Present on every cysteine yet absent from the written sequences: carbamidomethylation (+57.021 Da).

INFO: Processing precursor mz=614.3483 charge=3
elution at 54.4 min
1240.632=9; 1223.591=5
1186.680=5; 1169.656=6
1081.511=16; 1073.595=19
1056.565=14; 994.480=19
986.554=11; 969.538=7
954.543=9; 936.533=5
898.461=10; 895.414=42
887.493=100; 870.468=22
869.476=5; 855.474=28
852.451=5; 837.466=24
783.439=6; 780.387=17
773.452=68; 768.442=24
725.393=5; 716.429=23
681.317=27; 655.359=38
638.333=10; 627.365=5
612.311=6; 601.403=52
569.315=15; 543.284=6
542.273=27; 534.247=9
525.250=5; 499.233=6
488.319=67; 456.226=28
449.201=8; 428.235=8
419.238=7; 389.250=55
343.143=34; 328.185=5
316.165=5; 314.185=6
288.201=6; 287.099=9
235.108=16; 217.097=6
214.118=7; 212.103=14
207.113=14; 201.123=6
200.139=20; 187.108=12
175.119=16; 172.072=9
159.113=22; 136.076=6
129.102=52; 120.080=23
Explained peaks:
m/z 175.119: y1 +R
m/z 288.201: y2 +I
m/z 389.250: y3 +T
m/z 488.319: y4 +V
m/z 601.403: y5 +L
m/z 716.429: y6 +D
m/z 773.452: y7 +G
m/z 887.493: y8 +N
m/z 986.554: y9 +V
m/z 1073.595: y10 +S
m/z 1186.680: y11 +I
m/z 200.139: b2 +AK
m/z 542.273: b5 +PNM
m/z 655.359: b6 +I
m/z 328.185: b6(2+)
m/z 768.442: b7 +I
m/z 855.474: b8 +S
m/z 954.543: b9 +V
m/z 1240.632: b12 +NGD
m/z 869.476: y8-H2O
m/z 870.468: y8-NH3
m/z 969.538: y9-NH3
m/z 1056.565: y10-NH3
m/z 1169.656: y11-NH3
m/z 525.250: b5-NH3
m/z 638.333: b6-NH3
m/z 837.466: b8-H2O
m/z 419.238: b8-H2O(2+)
m/z 936.533: b9-H2O
m/z 612.311: b12-NH3(2+)
m/z 627.365: a6
m/z 159.113: int SV-CO
m/z 172.072: int NG
m/z 187.108: int SV
m/z 201.123: int IS
m/z 212.103: int PN
m/z 214.118: int VN
m/z 287.099: int NGD
m/z 343.143: int PNM
m/z 456.226: int PNMI
m/z 569.315: int PNMII
Best candidate: AKPNMIISVNGDLVTIR [near certain]
Modifications: none; Molecular formula: C80H141N23O24S; Monoisotopic mass: 1840.0241 Da; Explained intensity: 73%; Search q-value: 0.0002; Source protein: Fatty acid-binding protein, adipocyte (Fabp4, P04117); Protein positions: 37-53; Observed mass: 1840.023 Da; Stretches of unproven order: A1-K2, P3-M5
Probably mixed in: FSVDVFEETR (2+), giving b2 235.108, b4 449.201, y4 534.247, y5 681.317, y6 780.387, y7 895.414, y8 994.480, y9 1081.511

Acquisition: The sample comes from Mus musculus. Sample details: material: visceral (epididymal) adipose tissue explant secretome; treatment: exercise training; health: obese; medium: EX-CELL 325 PF CHO serum-free medium. Protease used: trypsin.